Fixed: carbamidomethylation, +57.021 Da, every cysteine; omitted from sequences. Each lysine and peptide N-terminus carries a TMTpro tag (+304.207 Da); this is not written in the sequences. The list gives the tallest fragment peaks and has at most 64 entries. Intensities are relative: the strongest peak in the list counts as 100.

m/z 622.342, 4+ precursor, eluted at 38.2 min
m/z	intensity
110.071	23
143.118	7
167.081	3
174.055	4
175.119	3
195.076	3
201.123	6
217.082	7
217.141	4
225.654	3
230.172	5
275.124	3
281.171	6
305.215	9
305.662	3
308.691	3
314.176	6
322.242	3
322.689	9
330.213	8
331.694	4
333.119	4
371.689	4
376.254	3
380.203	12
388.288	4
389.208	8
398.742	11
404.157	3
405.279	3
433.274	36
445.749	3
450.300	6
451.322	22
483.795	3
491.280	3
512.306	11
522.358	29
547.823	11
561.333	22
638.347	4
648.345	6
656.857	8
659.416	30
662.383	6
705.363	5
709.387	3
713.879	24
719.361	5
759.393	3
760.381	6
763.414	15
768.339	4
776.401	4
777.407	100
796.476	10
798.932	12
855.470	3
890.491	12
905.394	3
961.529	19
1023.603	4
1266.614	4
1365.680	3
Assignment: QQTDIAVNW[Dioxidation]AGGLHHAK
Est. probability: 0.90
Modified residues: dioxidation on W9
Chemical formula: C97[13C]14H174N28[15N]4O32
Share of listed intensity explained: 77%
Residues the ladder does not order: G12-L13
Peaks accounted for: 777.407 b(4)+, 433.274 b(1)+, 659.416 y(3)+, 522.358 y(2)+, 713.879 y(10)++, 110.071 H immonium, 561.333 b(2)+, 451.322 y(1)+, 961.529 b(6)+, 763.414 y(11)++, 798.932 y(12)++, 890.491 b(5)+, 547.823 y(8)++, 512.306 y(7)++, 398.742 y(4)++, 796.476 y(4)+, 305.215 cleaved tag, 330.213 y(3)++, 656.857 y(9)++, 217.082 int. TD, 662.383 b(3)+, 648.345 y(9)-NH3++, 760.381 b(4)-NH3+, 705.363 y(10)-NH3++, 333.119 int. NW[Dioxidation], 1023.603 y(7)+, 275.124 int. HH, 759.393 b(4)-H2O+, 483.795 y(6)++, 404.157 int. NW[Dioxidation]A, 405.279 a(1)+, 855.470 y(13)++

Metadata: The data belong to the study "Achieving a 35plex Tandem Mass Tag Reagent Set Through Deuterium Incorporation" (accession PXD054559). Sample species: Homo sapiens. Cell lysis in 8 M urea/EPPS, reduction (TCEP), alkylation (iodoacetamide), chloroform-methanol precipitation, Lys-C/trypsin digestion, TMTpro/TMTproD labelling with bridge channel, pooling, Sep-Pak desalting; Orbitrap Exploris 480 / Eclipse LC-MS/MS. Protein cleavage by trypsin. Fragmentation = HCD.